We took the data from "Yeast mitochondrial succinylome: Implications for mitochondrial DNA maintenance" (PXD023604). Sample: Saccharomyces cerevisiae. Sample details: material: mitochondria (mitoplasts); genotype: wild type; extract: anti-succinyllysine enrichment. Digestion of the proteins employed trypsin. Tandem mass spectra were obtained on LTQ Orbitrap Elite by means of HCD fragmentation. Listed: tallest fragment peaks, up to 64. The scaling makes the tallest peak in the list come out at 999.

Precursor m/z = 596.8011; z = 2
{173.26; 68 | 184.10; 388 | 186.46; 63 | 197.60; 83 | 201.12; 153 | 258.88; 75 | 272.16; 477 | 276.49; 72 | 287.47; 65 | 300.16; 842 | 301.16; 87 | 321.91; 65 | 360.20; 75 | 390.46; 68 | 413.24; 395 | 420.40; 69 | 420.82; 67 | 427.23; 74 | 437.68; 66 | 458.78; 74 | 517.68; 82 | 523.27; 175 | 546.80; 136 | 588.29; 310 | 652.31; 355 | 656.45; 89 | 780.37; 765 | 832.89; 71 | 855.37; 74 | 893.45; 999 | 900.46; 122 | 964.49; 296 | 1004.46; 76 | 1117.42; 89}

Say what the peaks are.
y(3) +NAR: 360.20
y(4) +Y: 523.27
y(5) +E: 652.31
y(6) +Q: 780.37
y(7) +I: 893.45
y(8) +A: 964.49
b(2) +K[Succinyl]A: 300.16
b(3) +I: 413.24
a(1): 201.12
a(2): 272.16
precursor-NH3^2+: 588.29

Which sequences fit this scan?
K[Succinyl]AIQEYNAR
Posterior probability: 99%
Next best: none

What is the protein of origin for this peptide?
ARS-binding factor 2, mitochondrial (ABF2, Q02486), residues 171 to 179.

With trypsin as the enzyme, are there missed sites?
The peptide contains none.

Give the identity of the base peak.
The peak at m/z 893.45 is the ion y(7), which here means the last 7 residues (IQEYNAR), charge 1+.